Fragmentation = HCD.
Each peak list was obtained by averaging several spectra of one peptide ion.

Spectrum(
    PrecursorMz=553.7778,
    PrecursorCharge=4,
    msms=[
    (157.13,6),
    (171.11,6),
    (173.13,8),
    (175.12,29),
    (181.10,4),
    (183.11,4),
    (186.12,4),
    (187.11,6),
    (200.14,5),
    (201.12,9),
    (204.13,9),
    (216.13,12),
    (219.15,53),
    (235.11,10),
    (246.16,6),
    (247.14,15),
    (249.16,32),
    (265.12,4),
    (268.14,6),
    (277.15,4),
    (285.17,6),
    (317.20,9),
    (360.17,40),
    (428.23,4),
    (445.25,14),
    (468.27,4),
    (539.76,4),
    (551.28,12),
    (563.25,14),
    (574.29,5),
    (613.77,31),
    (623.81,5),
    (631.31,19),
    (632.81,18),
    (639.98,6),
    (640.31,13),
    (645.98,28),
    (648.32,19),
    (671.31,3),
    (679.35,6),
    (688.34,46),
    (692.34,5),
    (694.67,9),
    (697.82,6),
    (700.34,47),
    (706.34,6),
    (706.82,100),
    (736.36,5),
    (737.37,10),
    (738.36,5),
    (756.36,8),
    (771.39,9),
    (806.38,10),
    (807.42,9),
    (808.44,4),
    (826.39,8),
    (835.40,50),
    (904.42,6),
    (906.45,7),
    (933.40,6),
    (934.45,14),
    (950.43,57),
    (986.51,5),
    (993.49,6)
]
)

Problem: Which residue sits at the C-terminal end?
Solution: R, that is, arginine.

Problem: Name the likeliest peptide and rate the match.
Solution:
  IYQRPFGGQSKN[+0.9840]FGGEQAAR (99%)

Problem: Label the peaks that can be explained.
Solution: 175.12: y1, 216.13: int SK, 246.16: y2, 249.16: a2, 277.15: b2, 285.17: int QR, 317.20: y3, 360.17: y10+++, 428.23: y4-NH3, 445.25: y4, 539.76: y10++, 574.29: y5, 631.31: y6, 645.98: y18+++, 671.31: y7-NH3, 688.34: y7, 700.34: y19+++, 826.39: y16++, 835.40: y8, 933.40: y9-NH3, 950.43: y9

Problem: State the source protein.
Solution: Succinate dehydrogenase flavoprotein subunit (sdhA, P0AC41), residues 114 to 133.

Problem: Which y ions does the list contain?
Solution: y1, y2, y3, y4, y5, y6, y7, y8, y9, y10, y16, y18 and y19.

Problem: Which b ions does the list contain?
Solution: b2.

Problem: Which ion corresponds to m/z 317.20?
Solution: That's y3 at m/z 317.20, in other words the last 3 residues (AAR), charge 1+.